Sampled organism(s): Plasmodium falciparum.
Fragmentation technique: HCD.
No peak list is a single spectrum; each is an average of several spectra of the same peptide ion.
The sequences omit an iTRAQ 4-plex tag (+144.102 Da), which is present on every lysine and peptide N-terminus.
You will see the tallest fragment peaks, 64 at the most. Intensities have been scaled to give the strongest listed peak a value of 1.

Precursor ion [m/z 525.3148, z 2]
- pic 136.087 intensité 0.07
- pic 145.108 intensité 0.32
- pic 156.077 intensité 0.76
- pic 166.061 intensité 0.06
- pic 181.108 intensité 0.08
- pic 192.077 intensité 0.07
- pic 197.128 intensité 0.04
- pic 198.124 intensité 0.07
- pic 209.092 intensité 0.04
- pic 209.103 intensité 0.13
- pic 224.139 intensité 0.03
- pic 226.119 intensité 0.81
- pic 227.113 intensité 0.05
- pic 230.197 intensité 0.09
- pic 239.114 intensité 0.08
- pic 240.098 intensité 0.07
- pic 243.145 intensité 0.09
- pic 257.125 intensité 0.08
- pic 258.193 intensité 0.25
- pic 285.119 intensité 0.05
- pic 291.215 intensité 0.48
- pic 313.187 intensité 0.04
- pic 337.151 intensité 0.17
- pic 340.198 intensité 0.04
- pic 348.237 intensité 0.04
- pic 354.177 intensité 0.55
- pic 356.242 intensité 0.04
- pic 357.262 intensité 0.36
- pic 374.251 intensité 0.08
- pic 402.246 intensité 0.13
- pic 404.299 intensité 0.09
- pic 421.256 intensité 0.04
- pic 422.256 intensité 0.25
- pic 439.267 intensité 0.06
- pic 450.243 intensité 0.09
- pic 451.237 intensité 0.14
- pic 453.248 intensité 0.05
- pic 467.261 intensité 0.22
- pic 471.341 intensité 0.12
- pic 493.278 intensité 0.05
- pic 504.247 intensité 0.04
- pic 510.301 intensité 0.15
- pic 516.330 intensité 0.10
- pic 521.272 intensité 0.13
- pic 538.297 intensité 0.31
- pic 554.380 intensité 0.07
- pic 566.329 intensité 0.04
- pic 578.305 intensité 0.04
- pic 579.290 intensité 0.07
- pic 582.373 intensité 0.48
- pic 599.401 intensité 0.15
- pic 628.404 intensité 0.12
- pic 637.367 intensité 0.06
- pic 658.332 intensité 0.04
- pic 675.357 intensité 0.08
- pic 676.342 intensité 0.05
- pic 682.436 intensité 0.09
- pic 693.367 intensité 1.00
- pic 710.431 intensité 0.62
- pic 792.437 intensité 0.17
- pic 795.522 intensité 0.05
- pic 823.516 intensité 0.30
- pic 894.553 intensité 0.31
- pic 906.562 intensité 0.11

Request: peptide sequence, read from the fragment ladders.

At charge 2+, a precursor m/z of 525.3148 gives a neutral mass of 1048.615 Da.

y ions read from the C-terminal end; the starting point is water plus a proton (19.018):
y1 156.077: +137.059 = H
y2 227.113: +71.036 = A
y3 340.198: +113.085 = L/I
y? 693.367: +353.169 = an open gap
y? 792.437: +99.070 = V
Spacing between the final y ion and MH+: 257.19 = L/I with the terminal +144.10

Take a proton (1.007) as the start and read the b series from the N-terminus:
b1 258.193: +257.186 = L/I with the terminal +144.10
b2 357.262: +99.069 = V
b4 582.373: +225.111 = a gap consistent with P + Q
b5 710.431: +128.058 = Q
b6 823.516: +113.085 = L/I
b7 894.553: +71.037 = A
Whole peptide (MH+, less water) minus the last b ion: 137.06 = H

That gives LV<225.111>QLAH; these steps do not settle the rest. L stands for leucine or isoleucine, which have the same mass.

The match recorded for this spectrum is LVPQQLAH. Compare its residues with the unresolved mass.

PQ accounts for the 225.111 gap (calc. 225.111).
The peptide's calculated mass is 1048.615 Da.

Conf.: 99%
Assignments:
  145.11 intact tag
  156.08 y1
  197.13 VP internal
  209.10 y2-H2O
  226.12 y4-NH3++
  227.11 y2
  230.20 a1
  257.13 QQ internal
  258.19 b1
  313.19 QLA internal
  340.20 y3
  354.18 PQQ internal
  357.26 b2
  450.24 y4-H2O
  453.25 VPQQ internal
  467.26 PQQL internal
  538.30 PQQLA internal
  554.38 a4
  579.29 y5-NH3
  582.37 b4
  676.34 y6-NH3
  682.44 a5
  693.37 y6
  710.43 b5
  792.44 y7
  795.52 a6
  823.52 b6
  894.55 b7